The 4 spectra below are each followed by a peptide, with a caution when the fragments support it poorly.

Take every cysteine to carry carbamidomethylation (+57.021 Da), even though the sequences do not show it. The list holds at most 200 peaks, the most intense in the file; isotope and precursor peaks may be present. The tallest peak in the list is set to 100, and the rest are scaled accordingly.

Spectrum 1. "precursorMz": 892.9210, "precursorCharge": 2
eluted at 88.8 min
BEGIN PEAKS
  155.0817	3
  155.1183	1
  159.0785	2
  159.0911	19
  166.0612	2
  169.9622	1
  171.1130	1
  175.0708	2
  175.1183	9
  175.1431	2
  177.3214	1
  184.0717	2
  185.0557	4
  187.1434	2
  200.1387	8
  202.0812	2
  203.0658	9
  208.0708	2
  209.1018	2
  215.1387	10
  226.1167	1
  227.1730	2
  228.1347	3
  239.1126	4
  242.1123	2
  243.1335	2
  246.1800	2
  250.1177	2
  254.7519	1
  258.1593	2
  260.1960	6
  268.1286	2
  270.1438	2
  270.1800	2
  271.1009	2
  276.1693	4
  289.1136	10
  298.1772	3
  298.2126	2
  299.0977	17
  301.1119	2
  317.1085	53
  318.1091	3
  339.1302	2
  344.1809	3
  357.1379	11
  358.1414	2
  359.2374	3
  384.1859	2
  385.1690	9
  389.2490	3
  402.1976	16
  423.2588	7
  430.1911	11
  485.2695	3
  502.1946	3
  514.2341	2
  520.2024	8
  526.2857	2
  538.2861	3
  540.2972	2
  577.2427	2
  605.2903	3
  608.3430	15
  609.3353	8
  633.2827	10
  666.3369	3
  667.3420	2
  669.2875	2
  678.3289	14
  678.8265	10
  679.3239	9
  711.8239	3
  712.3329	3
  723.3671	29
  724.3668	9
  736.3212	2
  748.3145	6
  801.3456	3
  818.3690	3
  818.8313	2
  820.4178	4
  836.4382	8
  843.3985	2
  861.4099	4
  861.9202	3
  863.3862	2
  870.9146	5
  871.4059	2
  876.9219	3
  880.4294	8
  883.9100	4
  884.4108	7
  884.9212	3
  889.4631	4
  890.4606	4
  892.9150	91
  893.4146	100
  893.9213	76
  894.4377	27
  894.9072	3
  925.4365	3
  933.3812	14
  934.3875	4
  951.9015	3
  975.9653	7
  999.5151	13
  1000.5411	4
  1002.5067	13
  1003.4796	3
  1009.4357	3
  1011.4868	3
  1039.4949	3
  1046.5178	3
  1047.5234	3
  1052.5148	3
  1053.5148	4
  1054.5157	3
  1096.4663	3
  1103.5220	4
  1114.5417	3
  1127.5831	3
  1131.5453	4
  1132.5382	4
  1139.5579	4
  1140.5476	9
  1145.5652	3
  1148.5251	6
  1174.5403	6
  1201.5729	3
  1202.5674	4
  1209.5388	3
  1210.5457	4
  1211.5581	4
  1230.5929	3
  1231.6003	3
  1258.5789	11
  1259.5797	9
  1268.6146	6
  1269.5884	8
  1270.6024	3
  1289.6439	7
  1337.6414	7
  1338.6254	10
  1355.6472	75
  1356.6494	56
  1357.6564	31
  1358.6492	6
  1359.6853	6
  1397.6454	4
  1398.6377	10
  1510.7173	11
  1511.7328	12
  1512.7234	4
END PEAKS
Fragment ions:
m/z 155.0817: int. PG
m/z 175.0708: a2
m/z 184.0717: int. SN-H2O
m/z 185.0557: b2-H2O
m/z 200.1387: int. NI-CO
m/z 202.0812: int. SN
m/z 203.0658: b2
m/z 228.1347: int. NI
m/z 242.1123: int. PGS
m/z 260.1960: y2
m/z 289.1136: a3
m/z 299.0977: b3-H2O
m/z 301.1119: int. N(deam)AN
m/z 317.1085: b3
m/z 318.1091: b3 iso1
m/z 357.1379: int. PGSD
m/z 358.1414: int. PGSD iso1
m/z 402.1976: a4
m/z 423.2588: y3
m/z 430.1911: b4
m/z 520.2024: int. PGSDY
m/z 608.3430: y5
m/z 633.2827: int. PGSDYI
m/z 678.3289: y12++
m/z 678.8265: y12++ iso1
m/z 679.3239: y12++ iso2
m/z 723.3671: y6
m/z 724.3668: y6 iso1
m/z 883.9100: precursor-H2O++
m/z 884.4108: precursor-NH3++
m/z 892.9150: precursor++
m/z 893.4146: precursor++ iso1
m/z 893.9213: precursor++ iso2
m/z 999.5151: y8
m/z 1114.5417: y9
m/z 1201.5729: y10
m/z 1202.5674: y10 iso1
m/z 1258.5789: y11
m/z 1259.5797: y11 iso1
m/z 1337.6414: y12-H2O
m/z 1338.6254: y12-NH3
m/z 1355.6472: y12
m/z 1356.6494: y12 iso1
m/z 1357.6564: y12 iso2
m/z 1358.6492: y12 iso3
Candidate: DSNIPGSDYIN(deam)ANYIK
Estimated confidence: 70%
Also possible: DSNIPGSDYINAN(deam)YIK (prob. 25%)

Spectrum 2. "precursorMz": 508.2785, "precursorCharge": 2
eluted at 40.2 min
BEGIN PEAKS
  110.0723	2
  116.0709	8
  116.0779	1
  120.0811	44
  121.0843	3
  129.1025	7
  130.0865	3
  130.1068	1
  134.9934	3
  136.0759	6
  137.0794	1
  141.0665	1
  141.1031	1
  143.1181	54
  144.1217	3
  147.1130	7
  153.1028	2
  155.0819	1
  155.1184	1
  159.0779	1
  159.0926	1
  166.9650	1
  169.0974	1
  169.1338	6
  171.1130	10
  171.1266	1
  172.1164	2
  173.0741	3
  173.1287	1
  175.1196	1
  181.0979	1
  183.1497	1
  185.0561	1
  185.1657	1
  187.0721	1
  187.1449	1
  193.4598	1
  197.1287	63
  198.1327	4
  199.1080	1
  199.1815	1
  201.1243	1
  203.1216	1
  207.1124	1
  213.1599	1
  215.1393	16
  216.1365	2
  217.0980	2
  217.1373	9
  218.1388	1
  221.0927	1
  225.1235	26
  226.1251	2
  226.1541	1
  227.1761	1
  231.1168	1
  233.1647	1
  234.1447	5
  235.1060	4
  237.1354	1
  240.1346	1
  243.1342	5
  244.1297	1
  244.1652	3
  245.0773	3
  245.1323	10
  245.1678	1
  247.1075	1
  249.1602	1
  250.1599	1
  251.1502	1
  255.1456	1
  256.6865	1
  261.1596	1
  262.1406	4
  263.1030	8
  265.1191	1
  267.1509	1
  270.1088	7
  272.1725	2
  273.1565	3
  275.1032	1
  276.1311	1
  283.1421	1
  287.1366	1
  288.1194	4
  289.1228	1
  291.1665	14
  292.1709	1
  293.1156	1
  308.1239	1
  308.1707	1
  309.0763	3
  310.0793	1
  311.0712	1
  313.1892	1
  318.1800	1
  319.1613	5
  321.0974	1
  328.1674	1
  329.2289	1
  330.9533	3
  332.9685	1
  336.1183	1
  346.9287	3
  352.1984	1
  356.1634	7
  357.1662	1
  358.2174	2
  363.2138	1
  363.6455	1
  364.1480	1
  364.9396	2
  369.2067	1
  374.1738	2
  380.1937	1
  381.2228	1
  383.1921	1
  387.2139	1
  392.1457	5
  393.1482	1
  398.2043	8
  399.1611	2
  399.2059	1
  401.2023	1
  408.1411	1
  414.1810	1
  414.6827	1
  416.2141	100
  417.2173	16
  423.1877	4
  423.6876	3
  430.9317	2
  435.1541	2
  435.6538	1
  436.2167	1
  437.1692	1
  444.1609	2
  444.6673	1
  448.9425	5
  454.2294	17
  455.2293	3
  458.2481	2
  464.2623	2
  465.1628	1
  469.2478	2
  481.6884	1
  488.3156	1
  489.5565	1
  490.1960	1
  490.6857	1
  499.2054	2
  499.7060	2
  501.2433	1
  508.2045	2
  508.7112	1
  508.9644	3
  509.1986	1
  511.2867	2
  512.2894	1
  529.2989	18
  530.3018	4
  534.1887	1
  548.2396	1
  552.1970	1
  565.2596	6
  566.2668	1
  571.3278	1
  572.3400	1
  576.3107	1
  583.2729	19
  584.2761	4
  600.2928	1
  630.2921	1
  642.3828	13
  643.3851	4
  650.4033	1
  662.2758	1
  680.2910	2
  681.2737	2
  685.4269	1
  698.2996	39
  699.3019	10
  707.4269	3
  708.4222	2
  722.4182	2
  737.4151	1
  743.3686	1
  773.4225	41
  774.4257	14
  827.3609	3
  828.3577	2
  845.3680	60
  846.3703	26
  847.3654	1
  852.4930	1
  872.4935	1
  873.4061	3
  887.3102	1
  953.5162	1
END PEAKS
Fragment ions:
m/z 116.0709: a1
m/z 129.1025: y1-H2O
m/z 130.0865: y1-NH3
m/z 130.1068: y1-H2O iso1
m/z 147.1130: y1
m/z 215.1393: a2
m/z 225.1235: b2-H2O
m/z 226.1251: b2-H2O iso1
m/z 243.1342: b2
m/z 244.1297: y2-H2O
m/z 262.1406: y2
m/z 270.1088: int. PGD
m/z 319.1613: y3
m/z 356.1634: b3-H2O
m/z 357.1662: b3-H2O iso1
m/z 358.2174: int. MLI
m/z 374.1738: b3
m/z 383.1921: int. IPGD
m/z 387.2139: y7++
m/z 398.2043: y4-H2O
m/z 399.2059: y4-H2O iso1
m/z 416.2141: y4
m/z 417.2173: y4 iso1
m/z 469.2478: b4-H2O
m/z 511.2867: y5-H2O
m/z 512.2894: y5-H2O iso1
m/z 529.2989: y5
m/z 530.3018: y5 iso1
m/z 642.3828: y6
m/z 643.3851: y6 iso1
m/z 773.4225: y7
m/z 774.4257: y7 iso1
m/z 872.4935: y8
Candidate: (ac)-TVMLIPGDK
Estimated confidence: 99%
Elemental formula: C45H78N10O14S
Precursor error: +0.5 ppm

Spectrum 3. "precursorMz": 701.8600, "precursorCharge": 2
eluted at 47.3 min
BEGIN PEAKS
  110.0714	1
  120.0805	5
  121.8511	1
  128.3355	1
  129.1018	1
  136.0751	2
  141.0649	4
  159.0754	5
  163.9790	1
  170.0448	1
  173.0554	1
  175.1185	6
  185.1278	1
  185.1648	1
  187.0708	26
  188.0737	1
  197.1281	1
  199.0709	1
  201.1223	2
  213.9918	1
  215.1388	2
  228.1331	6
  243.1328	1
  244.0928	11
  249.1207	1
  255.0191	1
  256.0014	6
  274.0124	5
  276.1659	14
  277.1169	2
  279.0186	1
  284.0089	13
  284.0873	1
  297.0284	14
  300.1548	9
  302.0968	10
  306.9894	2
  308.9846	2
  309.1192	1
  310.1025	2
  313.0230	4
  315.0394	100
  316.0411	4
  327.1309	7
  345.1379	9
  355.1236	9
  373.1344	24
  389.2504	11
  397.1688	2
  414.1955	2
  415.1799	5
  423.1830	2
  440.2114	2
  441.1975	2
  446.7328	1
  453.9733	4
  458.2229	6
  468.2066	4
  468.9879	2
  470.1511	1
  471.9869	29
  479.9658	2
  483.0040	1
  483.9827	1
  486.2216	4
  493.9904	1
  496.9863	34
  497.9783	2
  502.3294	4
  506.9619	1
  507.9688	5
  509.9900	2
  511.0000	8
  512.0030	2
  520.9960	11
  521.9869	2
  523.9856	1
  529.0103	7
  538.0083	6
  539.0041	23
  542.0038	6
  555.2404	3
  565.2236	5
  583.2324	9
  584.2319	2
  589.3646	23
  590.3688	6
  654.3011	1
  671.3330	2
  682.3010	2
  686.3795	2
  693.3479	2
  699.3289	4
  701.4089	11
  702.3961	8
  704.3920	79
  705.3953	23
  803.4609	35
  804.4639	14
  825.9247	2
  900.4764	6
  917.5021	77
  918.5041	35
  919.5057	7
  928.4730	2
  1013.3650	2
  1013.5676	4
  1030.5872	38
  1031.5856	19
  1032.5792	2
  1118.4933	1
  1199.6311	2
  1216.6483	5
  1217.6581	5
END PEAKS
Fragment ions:
m/z 159.0754: a2
m/z 173.0554: int. DG
m/z 175.1185: y1
m/z 187.0708: b2
m/z 188.0737: b2 iso1
m/z 197.1281: int. IT-H2O
m/z 201.1223: int. SL
m/z 215.1388: int. IT
m/z 228.1331: int. LN
m/z 243.1328: int. EL
m/z 244.0928: b3
m/z 276.1659: y2
m/z 284.0873: int. DGE-H2O
m/z 300.1548: int. GEL
m/z 302.0968: int. DGE
m/z 345.1379: a4
m/z 355.1236: b4-H2O
m/z 373.1344: b4
m/z 389.2504: y3
m/z 414.1955: int. GELN
m/z 415.1799: int. DGEL
m/z 458.2229: a5
m/z 468.2066: b5-H2O
m/z 486.2216: b5
m/z 502.3294: y4
m/z 583.2324: b6-NH3
m/z 584.2319: b6-NH3 iso1
m/z 589.3646: y5
m/z 590.3688: y5 iso1
m/z 671.3330: a7
m/z 682.3010: b7-NH3
m/z 686.3795: y6-H2O
m/z 693.3479: precursor-NH3++
m/z 699.3289: b7
m/z 704.3920: y6
m/z 705.3953: y6 iso1
m/z 803.4609: y7
m/z 804.4639: y7 iso1
m/z 900.4764: y8-NH3
m/z 917.5021: y8
m/z 918.5041: y8 iso1
m/z 919.5057: y8 iso2
m/z 1013.5676: y9-NH3
m/z 1030.5872: y9
m/z 1031.5856: y9 iso1
m/z 1199.6311: y11-NH3
m/z 1216.6483: y11
m/z 1217.6581: y11 iso1
Candidate: ADGELNVDSLITR
Estimated confidence: 99%
Elemental formula: C58H99N17O23
Precursor error: -3.2 ppm

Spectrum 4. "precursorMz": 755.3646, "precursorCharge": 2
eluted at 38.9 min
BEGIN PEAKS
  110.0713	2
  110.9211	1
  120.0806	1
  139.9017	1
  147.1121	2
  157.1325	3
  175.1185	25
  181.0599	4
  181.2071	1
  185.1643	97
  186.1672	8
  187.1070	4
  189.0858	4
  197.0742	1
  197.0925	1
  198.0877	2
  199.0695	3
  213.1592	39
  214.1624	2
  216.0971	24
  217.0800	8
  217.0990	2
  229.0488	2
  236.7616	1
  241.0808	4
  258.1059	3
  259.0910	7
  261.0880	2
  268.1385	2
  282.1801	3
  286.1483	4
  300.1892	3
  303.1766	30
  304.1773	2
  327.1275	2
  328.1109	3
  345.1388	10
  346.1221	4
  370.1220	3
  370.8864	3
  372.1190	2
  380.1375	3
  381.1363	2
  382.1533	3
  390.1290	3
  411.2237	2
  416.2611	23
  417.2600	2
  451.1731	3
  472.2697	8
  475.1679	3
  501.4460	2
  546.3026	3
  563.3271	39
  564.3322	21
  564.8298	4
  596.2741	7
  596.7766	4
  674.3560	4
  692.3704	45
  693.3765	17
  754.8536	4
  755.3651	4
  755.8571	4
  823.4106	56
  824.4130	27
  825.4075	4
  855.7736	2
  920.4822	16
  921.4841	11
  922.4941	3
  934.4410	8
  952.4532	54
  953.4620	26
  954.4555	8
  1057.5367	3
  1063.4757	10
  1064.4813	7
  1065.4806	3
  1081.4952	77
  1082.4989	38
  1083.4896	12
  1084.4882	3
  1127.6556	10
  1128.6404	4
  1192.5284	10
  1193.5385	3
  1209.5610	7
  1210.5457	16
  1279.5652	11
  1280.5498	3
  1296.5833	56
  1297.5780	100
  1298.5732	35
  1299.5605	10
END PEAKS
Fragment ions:
m/z 120.0806: Imm-F
m/z 175.1185: y1
m/z 185.1643: a2
m/z 186.1672: a2 iso1
m/z 187.1070: int. VS
m/z 189.0858: int. SQ(deam)-CO
m/z 199.0695: int. SQ(deam)-H2O
m/z 213.1592: b2
m/z 214.1624: b2 iso1
m/z 217.0800: int. SQ(deam)
m/z 241.0808: int. Q(deam)E-H2O
m/z 259.0910: int. Q(deam)E
m/z 261.0880: int. EM
m/z 282.1801: b3-H2O
m/z 286.1483: y2-NH3
m/z 300.1892: b3
m/z 303.1766: y2
m/z 304.1773: y2 iso1
m/z 328.1109: int. SQ(deam)E-H2O
m/z 346.1221: int. SQ(deam)E
m/z 372.1190: int. EEM-H2O
m/z 390.1290: int. EEM
m/z 411.2237: b4-H2O
m/z 416.2611: y3
m/z 475.1679: int. SQ(deam)EE
m/z 546.3026: y4-NH3
m/z 563.3271: y4
m/z 564.3322: y4 iso1
m/z 674.3560: y5-H2O
m/z 692.3704: y5
m/z 693.3765: y5 iso1
m/z 755.3651: precursor++
m/z 823.4106: y6
m/z 824.4130: y6 iso1
m/z 934.4410: y7-H2O
m/z 952.4532: y7
m/z 953.4620: y7 iso1
m/z 1063.4757: y8-H2O
m/z 1064.4813: y8-H2O iso1
m/z 1065.4806: y8-H2O iso2
m/z 1081.4952: y8
m/z 1082.4989: y8 iso1
m/z 1192.5284: y9-H2O
m/z 1193.5385: y9-H2O iso1
m/z 1210.5457: y9
m/z 1279.5652: y10-H2O
m/z 1280.5498: y10-NH3
m/z 1297.5780: y10
m/z 1298.5732: y10 iso1
Candidate: LVSQ(deam)EEMEFIQR
Estimated confidence: 99%
Elemental formula: C65H104N16O23S
Precursor error: -2.3 ppm

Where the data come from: Organism(s): Homo sapiens. The protease here was trypsin. Acquired with HCD fragmentation.